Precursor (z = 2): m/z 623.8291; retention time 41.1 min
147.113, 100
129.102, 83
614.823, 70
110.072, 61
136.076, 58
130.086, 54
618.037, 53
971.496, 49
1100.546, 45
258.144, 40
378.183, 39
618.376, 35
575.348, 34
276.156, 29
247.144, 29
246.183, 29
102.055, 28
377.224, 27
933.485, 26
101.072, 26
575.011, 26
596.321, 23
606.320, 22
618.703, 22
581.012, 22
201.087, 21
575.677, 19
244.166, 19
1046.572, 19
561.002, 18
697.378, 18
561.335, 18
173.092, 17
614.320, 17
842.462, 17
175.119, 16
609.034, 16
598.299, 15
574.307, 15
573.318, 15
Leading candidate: EAILRQMEEK
Posterior probability: 98%
Modifications: none | Theoretical neutral mass: 1245.6387 Da | Precursor error: +3.9 ppm | Share of listed intensity explained: 48% | Backbone bonds with an ion: 5 of 9 | Protein: Liprin-alpha-2 (Ppfia2, Q8BSS9) | Position in protein: 372-381 | Protein's organism: Mus musculus | Precursor neutral mass: 1245.644 Da
Assignments: 147.113 y1; 276.156 y2; 933.485 y7; 1046.572 y8; 201.087 b2; 842.462 b7; 971.496 b8; 1100.546 b9; 129.102 y1-H2O; 130.086 y1-NH3; 258.144 y2-H2O; 102.055 a1; 173.092 a2; 614.823 parent-H2O^2; 101.072 imm Q

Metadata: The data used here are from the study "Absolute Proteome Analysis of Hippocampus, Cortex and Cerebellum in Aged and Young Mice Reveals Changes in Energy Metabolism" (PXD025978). Source species: Mus musculus. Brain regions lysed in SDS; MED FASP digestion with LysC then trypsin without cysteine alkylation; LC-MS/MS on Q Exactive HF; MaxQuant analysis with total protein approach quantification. Sample details: strain: C57BL/10J; extract: SDS lysate, MED FASP LysC and trypsin digest. The enzyme used for digestion was trypsin. The measurements used Q Exactive HF as the mass spectrometer and HCD for fragmentation.